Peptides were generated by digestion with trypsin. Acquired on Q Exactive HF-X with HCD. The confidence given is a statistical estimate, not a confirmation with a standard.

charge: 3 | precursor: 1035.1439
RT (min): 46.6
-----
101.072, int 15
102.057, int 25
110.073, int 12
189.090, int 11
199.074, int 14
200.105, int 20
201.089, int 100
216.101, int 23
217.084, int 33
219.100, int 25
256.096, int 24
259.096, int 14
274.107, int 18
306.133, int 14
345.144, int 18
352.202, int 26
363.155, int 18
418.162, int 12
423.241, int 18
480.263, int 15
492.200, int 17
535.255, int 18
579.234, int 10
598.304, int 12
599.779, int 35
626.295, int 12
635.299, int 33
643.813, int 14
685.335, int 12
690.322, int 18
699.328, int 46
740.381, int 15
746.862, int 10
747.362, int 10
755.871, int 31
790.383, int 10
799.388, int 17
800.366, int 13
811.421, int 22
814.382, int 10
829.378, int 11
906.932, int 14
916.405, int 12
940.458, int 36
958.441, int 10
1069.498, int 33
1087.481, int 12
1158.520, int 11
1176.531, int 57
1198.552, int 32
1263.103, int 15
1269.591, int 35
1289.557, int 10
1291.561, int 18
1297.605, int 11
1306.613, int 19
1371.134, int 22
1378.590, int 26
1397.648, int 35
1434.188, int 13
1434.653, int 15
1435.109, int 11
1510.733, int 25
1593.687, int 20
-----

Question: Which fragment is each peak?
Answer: y2 +EA (219.100); y3 +S (306.133); y4 +G (363.155); y5 +E (492.200); y6 +S (579.234); y8 +HL (829.378); y9 +S (916.405); y11 +PY (1176.531); y12 +D (1291.561); y13 +S (1378.590); y15 +SQ (1593.687); b3 +TLH (352.202); b4 +A (423.241); b5 +G (480.263); b7 +PY (740.381); b8 +A (811.421); b9 +E (940.458); b10 +E (1069.498); b10 2+ (535.255); b11 +E (1198.552); b11 2+ (599.779); b12 +A (1269.591); b12 2+ (635.299); b13 +Q (1397.648); b13 2+ (699.328); b14 +L (1510.733); b14 2+ (755.871); b15 2+ +S (799.388); b17 2+ +QS (906.932); b23 2+ (1263.103); b24 2+ +S (1306.613); b25 2+ +E (1371.134); y2-H2O (201.089); y4-H2O (345.144); y11-H2O (1158.520); b12-H2O 2+ (626.295); b13-H2O 2+ (690.322); b14-H2O 2+ (746.862); b14-NH3 2+ (747.362); b15-H2O 2+ (790.383); b24-H2O 2+ (1297.605); b27-NH3 2+ (1434.653); internal SE-CO (189.090); internal SE-H2O (199.074); internal AQ (200.105); internal SQ (216.101); internal SE (217.084); internal SEG-H2O (256.096); internal EE (259.096); internal SEG (274.107); internal SQSD (418.162); internal PYSHL (598.304); internal PYSHLS (685.335); Q immonium (101.072); E immonium (102.057); H immonium (110.073)

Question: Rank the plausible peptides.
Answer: TLHAGPYAEEEAQLSQSDPYSHLSEGSEA
Estimated probability: 99%
Alternatives: none